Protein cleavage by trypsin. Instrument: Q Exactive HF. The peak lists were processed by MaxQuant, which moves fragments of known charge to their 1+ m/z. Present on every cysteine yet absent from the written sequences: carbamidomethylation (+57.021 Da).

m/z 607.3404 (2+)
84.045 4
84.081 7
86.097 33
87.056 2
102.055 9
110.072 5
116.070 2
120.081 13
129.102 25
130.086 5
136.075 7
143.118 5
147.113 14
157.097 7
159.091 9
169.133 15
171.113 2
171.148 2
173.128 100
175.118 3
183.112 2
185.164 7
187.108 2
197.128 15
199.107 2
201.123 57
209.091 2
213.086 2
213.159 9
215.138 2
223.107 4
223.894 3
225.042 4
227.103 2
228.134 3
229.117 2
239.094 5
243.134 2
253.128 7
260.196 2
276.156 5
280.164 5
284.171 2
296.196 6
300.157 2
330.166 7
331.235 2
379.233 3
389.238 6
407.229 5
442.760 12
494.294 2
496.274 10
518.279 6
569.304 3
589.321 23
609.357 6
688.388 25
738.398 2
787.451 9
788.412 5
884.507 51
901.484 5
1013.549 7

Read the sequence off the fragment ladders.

The precursor's neutral mass is 1212.666 Da, given m/z 607.3404 and charge 2+.

y series read C-terminus first; origin at water plus a proton (19.018):
y1 147.113: +128.095 = K
y2 276.156: +129.043 = E
y3 389.238: +113.082 = L/I
y4 518.279: +129.041 = E
y5 589.321: +71.042 = A
y6 688.388: +99.067 = V
y7 787.451: +99.063 = V
y8 884.507: +97.056 = P
y9 1013.549: +129.042 = E
MH+ - last y ion: 200.12 = maybe L/I + S, or T + V; order not shown

The b-ion series, read from the N-terminus, with a start of 1.007 (one proton):
b2 201.123: +200.116 = maybe L/I + S, or T + V; order not shown
b3 330.166: +129.043 = E

Result: [gap 200.116]EPVVAELEK, incomplete where a mass is shown. L = Leu or Ile.

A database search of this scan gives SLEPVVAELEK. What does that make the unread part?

SL accounts for the 200.116 gap (calc. 200.116).
Peptide mass: 1212.660 Da (calculated).

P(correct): 0.90
Fragment assignments:
- y1 +K, 147.113
- y2 +E, 276.156
- y3 +L, 389.238
- y4 +E, 518.279
- y5 +A, 589.321
- y6 +V, 688.388
- y7 +V, 787.451
- y8 +P, 884.507
- y8^2, 442.760
- y9 +E, 1013.549
- b2 +SL, 201.123
- b3 +E, 330.166
- y1-H2O, 129.102
- y1-NH3, 130.086
- b2-H2O, 183.112
- a2, 173.128
- int. VA-CO, 143.118
- int. PV-CO, 169.133
- int. VA, 171.113
- int. PV, 197.128
- int. EP-CO, 199.107
- int. EP-H2O, 209.091
- int. LE-CO, 215.138
- int. EP, 227.103
- int. LE, 243.134
- int. PVV, 296.196
- int. VAE, 300.157
- int. PVVAE, 496.274
- int. PVVAEL, 609.357
- immonium E-H2O, 84.045
- immonium K-NH3, 84.081
- immonium L/I, 86.097
- immonium E, 102.055